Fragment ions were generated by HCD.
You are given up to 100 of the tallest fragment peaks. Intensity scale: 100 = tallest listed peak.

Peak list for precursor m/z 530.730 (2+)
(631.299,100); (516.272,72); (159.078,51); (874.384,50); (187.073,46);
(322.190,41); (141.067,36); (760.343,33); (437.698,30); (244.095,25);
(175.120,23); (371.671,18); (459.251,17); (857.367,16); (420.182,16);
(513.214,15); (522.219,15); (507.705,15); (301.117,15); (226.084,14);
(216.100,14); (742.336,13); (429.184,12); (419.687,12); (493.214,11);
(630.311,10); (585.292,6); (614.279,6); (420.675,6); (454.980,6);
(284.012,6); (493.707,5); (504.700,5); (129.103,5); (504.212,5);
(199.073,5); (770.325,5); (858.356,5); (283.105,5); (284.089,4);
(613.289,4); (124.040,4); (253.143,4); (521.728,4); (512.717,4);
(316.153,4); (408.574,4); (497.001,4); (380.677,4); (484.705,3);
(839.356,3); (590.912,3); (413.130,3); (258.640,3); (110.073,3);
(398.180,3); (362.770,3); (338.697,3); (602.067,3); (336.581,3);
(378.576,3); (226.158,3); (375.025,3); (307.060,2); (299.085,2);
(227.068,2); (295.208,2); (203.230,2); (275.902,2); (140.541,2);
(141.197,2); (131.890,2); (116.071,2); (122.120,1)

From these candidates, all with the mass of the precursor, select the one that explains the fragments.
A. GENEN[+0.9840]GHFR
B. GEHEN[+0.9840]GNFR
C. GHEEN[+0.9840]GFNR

Answer: A

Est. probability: 99%
Peak annotations: 110.07 (Imm-H) | 159.08 (a(2)) | 175.12 (y(1)) | 187.07 (b(2)) | 216.10 (int(EN-CO)) | 226.08 (int(EN-H2O)) | 244.10 (int(EN)) | 258.64 (y(4)^2+) | 283.11 (b(3)-H2O) | 284.09 (b(3)-NH3) | 301.12 (b(3)) | 316.15 (y(5)^2+) | 322.19 (y(2)) | 371.67 (y(6)-H2O^2+) | 380.68 (y(6)^2+) | 413.13 (b(4)-NH3) | 429.18 (y(7)-NH3^2+) | 437.70 (y(7)^2+) | 459.25 (y(3)) | 493.21 (y(8)-H2O^2+) | 493.71 (y(8)-NH3^2+) | 516.27 (y(4)) | 521.73 (parent-H2O^2+) | 522.22 (parent-NH3^2+) | 614.28 (y(5)-NH3) | 631.30 (y(5)) | 742.34 (y(6)-H2O) | 760.34 (y(6)) | 857.37 (y(7)-NH3) | 874.38 (y(7))